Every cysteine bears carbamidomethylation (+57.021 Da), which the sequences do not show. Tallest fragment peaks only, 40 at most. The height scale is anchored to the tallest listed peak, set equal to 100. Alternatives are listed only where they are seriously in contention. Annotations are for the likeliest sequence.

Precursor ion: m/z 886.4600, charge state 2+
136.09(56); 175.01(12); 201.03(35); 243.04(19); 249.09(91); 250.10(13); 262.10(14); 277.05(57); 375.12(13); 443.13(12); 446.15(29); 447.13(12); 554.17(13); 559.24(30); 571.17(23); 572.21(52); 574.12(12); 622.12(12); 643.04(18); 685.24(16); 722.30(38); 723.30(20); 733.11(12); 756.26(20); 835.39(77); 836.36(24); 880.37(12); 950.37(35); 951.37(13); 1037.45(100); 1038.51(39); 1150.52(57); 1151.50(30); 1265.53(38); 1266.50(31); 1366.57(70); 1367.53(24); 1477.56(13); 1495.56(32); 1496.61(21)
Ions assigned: y1 at 175.01; y2 at 262.10; y3 at 375.12; y4 at 446.15; y5 at 559.24; y6 at 722.30; y7 at 835.39; y8 at 950.37; y9 at 1037.45; y10 at 1150.52; y11 at 1265.53; y12 at 1366.57; y13 at 1495.56; b2 at 277.05; b5 at 622.12; y13-H2O at 1477.56; a2 at 249.09; y4+i at 447.13; y6+i at 723.30; y7+i at 836.36; y8+i at 951.37; y9+i at 1038.51; y10+i at 1151.50; y11+i at 1266.50; y12+i at 1367.53; y13+i at 1496.61
Rank 1: YLETDLSDLYLALSR
ID confidence: 0.99
Monoisotopic mass: 1770.9040 Da
Precursor error: +0.8 ppm
Intensity explained: 75%
Backbone bonds with an ion: 13 of 14
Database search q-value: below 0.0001
Protein's organism: Trichodesmium erythraeum
Precursor neutral mass: 1770.905 Da
Stretches of unproven order: Y1-L2

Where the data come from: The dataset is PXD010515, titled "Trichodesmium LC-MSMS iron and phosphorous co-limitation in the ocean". Sample species: Trichodesmium erythraeum IMS101. Protein cleavage by trypsin. The instrument in this experiment was Orbitrap Fusion. Fragment m/z values are accurate only to about 0.5.